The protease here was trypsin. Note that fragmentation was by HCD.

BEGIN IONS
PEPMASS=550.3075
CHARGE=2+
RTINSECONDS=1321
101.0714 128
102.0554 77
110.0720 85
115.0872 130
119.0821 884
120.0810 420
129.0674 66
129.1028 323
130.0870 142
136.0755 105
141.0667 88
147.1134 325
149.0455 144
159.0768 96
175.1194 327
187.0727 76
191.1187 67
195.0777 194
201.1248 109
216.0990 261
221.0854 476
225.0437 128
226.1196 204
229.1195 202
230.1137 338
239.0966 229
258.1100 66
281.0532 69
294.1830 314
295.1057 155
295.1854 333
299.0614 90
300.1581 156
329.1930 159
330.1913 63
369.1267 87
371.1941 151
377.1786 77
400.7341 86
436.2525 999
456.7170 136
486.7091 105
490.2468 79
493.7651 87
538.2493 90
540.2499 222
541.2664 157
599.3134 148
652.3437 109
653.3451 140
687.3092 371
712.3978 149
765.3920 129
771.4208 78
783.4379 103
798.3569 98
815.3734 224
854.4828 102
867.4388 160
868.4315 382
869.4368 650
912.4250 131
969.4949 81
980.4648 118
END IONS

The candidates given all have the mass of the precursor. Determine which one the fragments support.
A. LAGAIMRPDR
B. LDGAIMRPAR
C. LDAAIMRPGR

Choose C, LDAAIMRPGR. Matched b and y ions stand at 2 for A, 4 for B and 9 for C.

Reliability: 99%
Ion assignments:
* 436.2525 = y8++
* 175.1194 = y1+
* 229.1195 = b2+
* 329.1930 = y3+
* 300.1581 = b3+
* 371.1941 = b4+
* 712.3978 = y6-NH3+
* 599.3134 = y5-NH3+
* 201.1248 = a2+
* 783.4379 = y7-NH3+
* 493.7651 = y9++
* 400.7341 = y7++
* 969.4949 = y9-NH3+
* 771.4208 = b7+
* 258.1100 = int. DAA
Probably co-isolated: ADPQFYSDR/2 at m/z 549.75, with b2+ 187.0727, y3+ 377.1786, y5+ 687.3092, y6+ 815.3734, y7+ 912.4250